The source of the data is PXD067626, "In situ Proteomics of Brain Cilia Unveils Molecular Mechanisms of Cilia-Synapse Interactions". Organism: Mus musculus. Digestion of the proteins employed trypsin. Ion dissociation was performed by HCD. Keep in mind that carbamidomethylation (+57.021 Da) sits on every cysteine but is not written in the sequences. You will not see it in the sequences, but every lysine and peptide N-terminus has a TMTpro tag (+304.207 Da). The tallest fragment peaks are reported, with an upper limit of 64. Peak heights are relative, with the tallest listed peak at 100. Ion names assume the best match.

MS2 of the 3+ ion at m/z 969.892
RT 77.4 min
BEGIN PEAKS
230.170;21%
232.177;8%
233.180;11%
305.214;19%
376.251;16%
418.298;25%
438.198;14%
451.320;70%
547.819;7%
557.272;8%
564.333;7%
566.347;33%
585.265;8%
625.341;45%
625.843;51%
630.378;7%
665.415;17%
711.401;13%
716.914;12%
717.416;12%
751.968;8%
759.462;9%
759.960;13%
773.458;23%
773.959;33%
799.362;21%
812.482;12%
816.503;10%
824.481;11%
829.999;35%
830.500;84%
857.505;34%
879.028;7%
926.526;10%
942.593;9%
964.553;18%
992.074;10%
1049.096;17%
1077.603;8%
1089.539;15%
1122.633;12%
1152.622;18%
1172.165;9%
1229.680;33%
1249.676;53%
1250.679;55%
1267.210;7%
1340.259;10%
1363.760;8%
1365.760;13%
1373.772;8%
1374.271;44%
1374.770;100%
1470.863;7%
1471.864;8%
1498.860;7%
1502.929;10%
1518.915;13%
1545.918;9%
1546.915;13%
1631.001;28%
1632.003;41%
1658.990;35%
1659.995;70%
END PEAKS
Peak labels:
mz,ion
451.320,y1+
1250.679,y8+ isotope
1249.676,y8+
625.843,y8++ isotope
625.341,y8++
1632.003,a13+ isotope
829.999,b13++
1658.990,b13+
566.347,y2+
773.959,b12++ isotope
1631.001,a13+
773.458,b12++
305.214,whole tag
1152.622,y7+
665.415,y3+
376.251,b1+
438.198,int PPEN
711.401,b4+
1546.915,b12+ isotope
717.416,b11++ isotope
716.914,b11++
812.482,y4+
824.481,b5+
926.526,y5+
1545.918,b12+
585.265,int PPENF
1077.603,b7-NH3+
547.819,b7++
564.333,b3+
Suggested sequence: ASTFINRPALGILPPENFVDK 0.99
Molecular formula: C122[13C]14H217N29[15N]4O36
Observed mass: 2906.654 Da